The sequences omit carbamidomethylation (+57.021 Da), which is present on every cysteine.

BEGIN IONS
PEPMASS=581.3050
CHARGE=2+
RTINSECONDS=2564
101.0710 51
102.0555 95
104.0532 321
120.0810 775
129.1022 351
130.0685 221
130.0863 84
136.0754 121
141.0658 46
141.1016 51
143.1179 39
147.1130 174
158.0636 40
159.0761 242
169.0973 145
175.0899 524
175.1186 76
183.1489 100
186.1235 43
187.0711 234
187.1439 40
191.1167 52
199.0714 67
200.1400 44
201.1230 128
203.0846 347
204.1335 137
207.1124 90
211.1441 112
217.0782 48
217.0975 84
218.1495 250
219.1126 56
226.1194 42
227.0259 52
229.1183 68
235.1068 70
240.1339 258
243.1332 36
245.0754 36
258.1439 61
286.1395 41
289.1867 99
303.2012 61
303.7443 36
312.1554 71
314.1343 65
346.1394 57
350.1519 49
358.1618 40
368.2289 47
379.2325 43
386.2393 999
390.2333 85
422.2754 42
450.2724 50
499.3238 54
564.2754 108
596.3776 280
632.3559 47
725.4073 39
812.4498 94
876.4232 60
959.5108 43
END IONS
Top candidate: MAFSEPLPAAK
Reliability: secure
PTMs: none; Formula: C53H84N12O15S; Precursor error: +4.7 ppm; Taxon: Drosophila melanogaster; Measured neutral mass: 1160.595 Da; Peptide ends: one end was not made by the enzyme; Stretches of unproven order: M1-A2, S4-E5
What each peak is:
- y4, 386.2393
- F immonium, 120.0810
- a2, 175.0899
- y1-H2O, 129.1022
- b2, 203.0846
- M immonium, 104.0532
- y6, 596.3776
- PAA internal, 240.1339
- y2, 218.1495
- y1, 147.1130
- PA internal, 169.0973
- y2-NH3, 201.1230
- PL internal, 211.1441
- PL-CO internal, 183.1489
- y3, 289.1867
- E immonium, 102.0555
- y8, 812.4498
- FS-CO internal, 207.1124
- FS-H2O internal, 217.0975
- y1-NH3, 130.0863
- FS internal, 235.1068
- SEP internal, 314.1343
- AF internal, 219.1126
- y5, 499.3238
- AF-CO internal, 191.1167
- PA-CO internal, 141.1016
- PLPAA internal, 450.2724
- b3, 350.1519
- y4-H2O, 368.2289
- y2-H2O, 200.1400
- y9, 959.5108
- PLPA internal, 379.2325

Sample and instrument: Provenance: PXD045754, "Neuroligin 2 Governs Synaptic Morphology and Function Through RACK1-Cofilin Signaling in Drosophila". The sample under study is from Drosophila melanogaster. The study asks how Drosophila Neuroligin 2 (DNlg2) controls F-actin assembly at the neuromuscular junction. Mass spectrometry was used to find DNlg2-interacting proteins. One experiment used GFP-Trap pull-down of EGFP-tagged DNlg2 against a GFP-only control. The other used GST pull-downs of the extracellular and intracellular DNlg2 fragments incubated with adult fly head lysate. Recorded for this sample: extract: affinity pull-down. Protease for the digest: trypsin. Precursors were fragmented using HCD; instrument: Q Exactive.